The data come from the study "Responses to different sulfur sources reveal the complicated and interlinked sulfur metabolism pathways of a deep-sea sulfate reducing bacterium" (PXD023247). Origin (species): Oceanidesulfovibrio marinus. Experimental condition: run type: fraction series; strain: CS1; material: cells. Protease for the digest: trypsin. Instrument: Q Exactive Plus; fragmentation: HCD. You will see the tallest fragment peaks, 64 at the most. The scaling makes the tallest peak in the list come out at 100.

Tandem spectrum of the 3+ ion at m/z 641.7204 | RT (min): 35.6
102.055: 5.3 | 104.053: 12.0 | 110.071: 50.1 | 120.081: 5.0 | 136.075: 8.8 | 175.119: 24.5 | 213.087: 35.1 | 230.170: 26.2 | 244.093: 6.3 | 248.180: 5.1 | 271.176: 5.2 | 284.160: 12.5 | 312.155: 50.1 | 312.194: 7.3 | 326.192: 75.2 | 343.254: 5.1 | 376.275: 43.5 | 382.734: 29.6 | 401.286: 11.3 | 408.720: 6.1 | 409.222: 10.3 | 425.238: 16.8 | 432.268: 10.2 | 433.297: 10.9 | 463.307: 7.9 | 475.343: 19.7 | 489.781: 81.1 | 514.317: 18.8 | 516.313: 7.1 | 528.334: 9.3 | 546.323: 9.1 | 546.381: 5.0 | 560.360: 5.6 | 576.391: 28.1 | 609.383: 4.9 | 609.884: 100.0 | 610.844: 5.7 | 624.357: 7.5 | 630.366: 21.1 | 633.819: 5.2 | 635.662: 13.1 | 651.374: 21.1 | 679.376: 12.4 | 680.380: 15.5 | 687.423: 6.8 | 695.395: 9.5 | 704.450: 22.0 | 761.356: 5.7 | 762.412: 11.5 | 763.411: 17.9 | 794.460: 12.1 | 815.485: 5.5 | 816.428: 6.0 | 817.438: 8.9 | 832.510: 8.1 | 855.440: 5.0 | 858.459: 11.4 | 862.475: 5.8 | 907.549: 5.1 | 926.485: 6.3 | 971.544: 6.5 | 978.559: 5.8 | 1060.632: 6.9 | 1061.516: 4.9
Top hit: [TMT6plex]-NGIHIVDLQQTVK[TMT6plex] (secure)
Modified residues: a TMT 6/10/11-plex tag on the N-terminus and a TMT 6/10/11-plex tag on K13; Monoisotopic mass: 1922.1355 Da; Mass error: +2.0 ppm; Bonds covered: 10 of 12; Taxon: Oceanidesulfovibrio marinus; Observed mass: 1922.139 Da; Residues the ladder does not order: N1-I3
Labelled peaks:
  110.07 imm. H
  230.17 cleaved tag
  326.19 b4²⁺
  376.28 y1
  382.73 b5²⁺
  432.27 b6²⁺
  475.34 y2
  489.78 b7²⁺
  514.32 b3
  546.32 b8²⁺
  576.39 y3
  651.37 b4
  687.42 y4-NH3
  704.45 y4
  815.49 y5-NH3
  832.51 y5
  978.56 b7
Likely co-fragmented peptide: [TMT6plex]-LTGEMVNEHYDIIR/3 at m/z 640.34, with y1 175.12, y3 401.29, y4 516.31, b4 630.37, y5 679.38